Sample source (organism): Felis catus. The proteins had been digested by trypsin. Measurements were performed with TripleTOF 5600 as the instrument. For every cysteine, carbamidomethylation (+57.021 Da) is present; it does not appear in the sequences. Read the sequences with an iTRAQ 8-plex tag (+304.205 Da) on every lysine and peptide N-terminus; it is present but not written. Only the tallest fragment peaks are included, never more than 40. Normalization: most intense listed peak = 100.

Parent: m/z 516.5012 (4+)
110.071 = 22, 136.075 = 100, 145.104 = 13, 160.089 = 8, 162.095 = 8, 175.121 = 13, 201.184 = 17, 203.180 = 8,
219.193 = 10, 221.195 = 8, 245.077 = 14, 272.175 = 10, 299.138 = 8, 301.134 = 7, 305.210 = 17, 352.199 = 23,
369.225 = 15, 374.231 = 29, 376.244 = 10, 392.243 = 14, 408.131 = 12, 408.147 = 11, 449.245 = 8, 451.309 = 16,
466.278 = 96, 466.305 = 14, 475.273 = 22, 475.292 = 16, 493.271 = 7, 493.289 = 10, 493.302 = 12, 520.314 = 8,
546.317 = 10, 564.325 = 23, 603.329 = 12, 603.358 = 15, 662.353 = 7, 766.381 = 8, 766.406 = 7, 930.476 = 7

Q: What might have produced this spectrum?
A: STAYEDYYYHPPPR [99%]

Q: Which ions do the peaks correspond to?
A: y(1)+ = 175.121, y(2)+ = 272.175, y(3)+ = 369.225, y(4)+ = 466.278, y(5)+ = 603.329, y(6)+ = 766.406, b(1)+ = 392.243, b(2)+ = 493.289, b(3)+ = 564.325, y(3)-NH3+ = 352.199, y(4)-NH3+ = 449.245, b(2)-H2O+ = 475.273, b(3)-H2O+ = 546.317, int(ED) = 245.077, imm H = 110.071, imm Y = 136.075